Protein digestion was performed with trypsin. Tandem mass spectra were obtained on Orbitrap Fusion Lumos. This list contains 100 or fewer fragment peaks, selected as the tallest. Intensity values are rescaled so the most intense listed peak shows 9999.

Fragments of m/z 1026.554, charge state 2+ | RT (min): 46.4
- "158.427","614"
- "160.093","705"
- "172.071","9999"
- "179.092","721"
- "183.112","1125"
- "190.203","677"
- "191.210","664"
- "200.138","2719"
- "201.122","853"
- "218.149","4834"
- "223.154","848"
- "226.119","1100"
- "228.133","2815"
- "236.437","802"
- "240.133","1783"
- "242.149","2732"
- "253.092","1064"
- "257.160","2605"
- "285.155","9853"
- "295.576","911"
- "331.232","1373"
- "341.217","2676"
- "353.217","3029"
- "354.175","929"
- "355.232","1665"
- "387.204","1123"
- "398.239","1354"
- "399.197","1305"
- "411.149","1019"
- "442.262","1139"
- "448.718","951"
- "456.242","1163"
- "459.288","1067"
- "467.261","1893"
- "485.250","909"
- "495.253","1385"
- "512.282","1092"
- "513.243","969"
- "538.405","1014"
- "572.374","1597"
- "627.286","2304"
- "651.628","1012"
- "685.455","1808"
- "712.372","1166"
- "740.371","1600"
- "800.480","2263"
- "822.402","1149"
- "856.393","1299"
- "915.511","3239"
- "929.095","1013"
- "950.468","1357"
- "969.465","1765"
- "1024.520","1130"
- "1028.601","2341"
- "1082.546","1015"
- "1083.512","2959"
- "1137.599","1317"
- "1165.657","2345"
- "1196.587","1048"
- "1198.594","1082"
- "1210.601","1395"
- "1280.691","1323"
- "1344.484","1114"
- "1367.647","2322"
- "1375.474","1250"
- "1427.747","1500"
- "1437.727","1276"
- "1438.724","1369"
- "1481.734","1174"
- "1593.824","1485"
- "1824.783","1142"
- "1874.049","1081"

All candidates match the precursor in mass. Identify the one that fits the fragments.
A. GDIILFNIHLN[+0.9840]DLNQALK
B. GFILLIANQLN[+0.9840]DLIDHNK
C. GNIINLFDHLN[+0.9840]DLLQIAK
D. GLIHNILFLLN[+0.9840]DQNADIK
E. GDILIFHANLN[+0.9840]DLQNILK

Choice C (GNIINLFDHLN[+0.9840]DLLQIAK).

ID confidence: confident, 99%
Ions assigned:
mz,ion
172.071,b2
200.138,y2-H2O
201.122,y2-NH3
218.149,y2
228.133,int. NI
242.149,int. LQ
253.092,int. DH
257.160,a3
285.155,b3
331.232,y3
341.217,int. NII
355.232,int. LLQ
398.239,b4
442.262,y4-NH3
459.288,y4
495.253,b5-NH3
512.282,b5
513.243,int. LFDH
572.374,y5
685.455,y6
800.480,y7
915.511,y8
1024.520,b9
1028.601,y9
1137.599,b10
1165.657,y10
1280.691,y11
1367.647,b12
1427.747,y12
1593.824,b14